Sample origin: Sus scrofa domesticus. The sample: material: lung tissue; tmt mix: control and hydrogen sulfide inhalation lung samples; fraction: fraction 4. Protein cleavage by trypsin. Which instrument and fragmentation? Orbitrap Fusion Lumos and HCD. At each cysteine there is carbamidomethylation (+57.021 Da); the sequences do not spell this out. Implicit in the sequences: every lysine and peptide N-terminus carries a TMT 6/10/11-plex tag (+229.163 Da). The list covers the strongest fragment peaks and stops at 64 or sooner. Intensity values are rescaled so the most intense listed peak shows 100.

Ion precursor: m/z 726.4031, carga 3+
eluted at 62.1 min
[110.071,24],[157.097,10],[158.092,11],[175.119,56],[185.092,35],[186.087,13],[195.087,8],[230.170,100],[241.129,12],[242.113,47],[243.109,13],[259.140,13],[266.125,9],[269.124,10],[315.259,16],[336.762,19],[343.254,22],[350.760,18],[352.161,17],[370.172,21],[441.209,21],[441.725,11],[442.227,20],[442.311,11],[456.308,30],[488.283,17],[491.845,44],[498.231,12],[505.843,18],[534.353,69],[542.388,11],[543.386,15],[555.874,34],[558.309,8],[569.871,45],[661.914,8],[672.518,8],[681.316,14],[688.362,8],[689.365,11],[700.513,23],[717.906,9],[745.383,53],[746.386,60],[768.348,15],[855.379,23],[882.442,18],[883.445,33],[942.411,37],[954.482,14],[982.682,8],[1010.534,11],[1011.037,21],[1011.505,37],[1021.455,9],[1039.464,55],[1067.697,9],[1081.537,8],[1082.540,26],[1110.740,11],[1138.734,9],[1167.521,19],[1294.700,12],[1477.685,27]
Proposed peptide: LKPGGVGAPSSSSSSSSAR
Est. probability: 99%
Other contenders: none
Formula: C85[13C]8H159N25[15N]2O32
Precursor error: +1.0 ppm
Matched intensity: 46%
Backbone bonds with an ion: 11 of 18
From protein: Symplekin (SYMPK, A0A0B8RS80)
Location: 1159-1177
Residues whose order the peaks leave open: P3-G5, S13-A18
Assigned peaks:
m/z 158.092: y1-NH3
m/z 175.119: y1
m/z 230.170: cleaved tag
m/z 315.259: a1
m/z 343.254: b1
m/z 350.760: b2(2+)
m/z 456.308: b5(2+)
m/z 505.843: b6(2+)
m/z 534.353: b7(2+)
m/z 569.871: b8(2+)
m/z 661.914: b10(2+)
m/z 672.518: a2
m/z 681.316: y7
m/z 700.513: b2
m/z 768.348: y8
m/z 855.379: y9
m/z 942.411: y10
m/z 1021.455: y11-H2O
m/z 1039.464: y11
m/z 1067.697: b7
m/z 1110.740: a8
m/z 1138.734: b8
m/z 1167.521: y13
m/z 1477.685: y17